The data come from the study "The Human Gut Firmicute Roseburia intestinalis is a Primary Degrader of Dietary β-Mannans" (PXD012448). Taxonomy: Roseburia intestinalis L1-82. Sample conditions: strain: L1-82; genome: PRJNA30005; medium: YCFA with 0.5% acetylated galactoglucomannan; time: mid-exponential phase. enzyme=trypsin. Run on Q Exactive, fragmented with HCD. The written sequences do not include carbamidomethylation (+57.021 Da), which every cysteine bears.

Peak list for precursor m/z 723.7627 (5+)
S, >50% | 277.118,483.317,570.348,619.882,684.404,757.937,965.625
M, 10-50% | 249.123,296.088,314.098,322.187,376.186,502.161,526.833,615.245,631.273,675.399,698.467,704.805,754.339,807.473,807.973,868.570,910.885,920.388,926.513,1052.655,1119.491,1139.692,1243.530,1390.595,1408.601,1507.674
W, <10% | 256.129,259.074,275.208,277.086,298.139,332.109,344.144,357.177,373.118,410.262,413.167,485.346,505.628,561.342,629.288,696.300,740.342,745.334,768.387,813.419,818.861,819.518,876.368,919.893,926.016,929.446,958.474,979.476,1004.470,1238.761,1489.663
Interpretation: EM(+15.99)NEILDREDFVEDSYVFEVSSPGLGRPLKK (99%)
Modified residues: oxidation on M2
Molecular formula: C159H248N40O54S
Monoisotopic mass: 3613.7610 Da
Precursor neutral mass: 3613.777 Da
Stretches of unproven order: E1-M2, N3-D10, G24-L25, G26-R27, P28-L29
Ion assignments:
| m/z | ion |
|---|---|
| 249.123 | FE-CO internal |
| 259.074 | b2-H2O |
| 275.208 | y2 |
| 277.086 | b2 |
| 277.118 | FE internal |
| 314.098 | EDS-H2O internal |
| 332.109 | EDS internal |
| 344.144 | VED internal |
| 357.177 | NEI internal |
| 373.118 | b3-H2O |
| 376.186 | FVE internal |
| 483.317 | y9^2+ |
| 485.346 | y4 |
| 502.161 | b4-H2O |
| 505.628 | y14^3+ |
| 526.833 | y10^2+ |
| 561.342 | y11-H2O^2+ |
| 570.348 | y11^2+ |
| 615.245 | b5-H2O |
| 619.882 | y12^2+ |
| 631.273 | b10^2+ |
| 675.399 | y13-H2O^2+ |
| 684.404 | y13^2+ |
| 698.467 | y6 |
| 704.805 | b11^2+ |
| 745.334 | b12-H2O^2+ |
| 754.339 | b12^2+ |
| 757.937 | y14^2+ |
| 807.473 | y15^2+ |
| 807.973 | y15^2+ isotope |
| 818.861 | b13^2+ |
| 868.570 | y8 |
| 876.368 | b14^2+ |
| 910.885 | b15-H2O^2+ |
| 919.893 | b15^2+ |
| 965.625 | y9 |
| 1052.655 | y10 |
| 1139.692 | y11 |
| 1238.761 | y12 |
| 1243.530 | b10-H2O |
| 1390.595 | b11-H2O |
| 1408.601 | b11 |
| 1489.663 | b12-H2O |
| 1507.674 | b12 |